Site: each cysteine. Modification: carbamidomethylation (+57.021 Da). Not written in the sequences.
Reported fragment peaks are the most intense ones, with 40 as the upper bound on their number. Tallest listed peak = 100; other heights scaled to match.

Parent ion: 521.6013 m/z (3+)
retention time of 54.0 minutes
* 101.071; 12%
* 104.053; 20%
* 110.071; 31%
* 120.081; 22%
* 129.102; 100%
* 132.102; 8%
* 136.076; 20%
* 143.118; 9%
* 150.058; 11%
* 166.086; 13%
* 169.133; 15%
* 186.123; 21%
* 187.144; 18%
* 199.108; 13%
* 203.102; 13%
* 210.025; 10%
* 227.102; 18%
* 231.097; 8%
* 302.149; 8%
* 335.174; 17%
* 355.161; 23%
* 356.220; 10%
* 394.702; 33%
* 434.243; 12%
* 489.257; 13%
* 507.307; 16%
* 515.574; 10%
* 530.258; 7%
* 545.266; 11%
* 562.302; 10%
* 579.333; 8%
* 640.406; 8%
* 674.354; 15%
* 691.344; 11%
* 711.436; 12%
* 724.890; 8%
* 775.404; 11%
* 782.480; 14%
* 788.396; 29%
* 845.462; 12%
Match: TEKIMATPEQVGKM
Confidence in the match: secure
Explained intensity: 34%
Bond coverage: 8 of 13
Residues whose order the peaks leave open: T1-E2, K3-A6, G12-K13
Fragment annotation: 150.058 -> y1 +M | 335.174 -> y3 +GK | 434.243 -> y4 +V | 562.302 -> y5 +Q | 691.344 -> y6 +E | 788.396 -> y7 +P | 394.702 -> y7(2+) | 231.097 -> b2 +TE | 674.354 -> b6 | 775.404 -> b7 +T | 203.102 -> a2 | 355.161 -> PEQ internal | 101.071 -> Imm-Q | 104.053 -> Imm-M

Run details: Species of origin: Homo sapiens. Recorded for this sample: material: prefrontal cortex, sarkosyl-insoluble filament extract; clinical group: FTLD-TDP type C; extract: sarkosyl-insoluble, chymotrypsin digest; fraction: 4. Protease: chymotrypsin. Instrument and fragmentation method: Q Exactive Plus, HCD.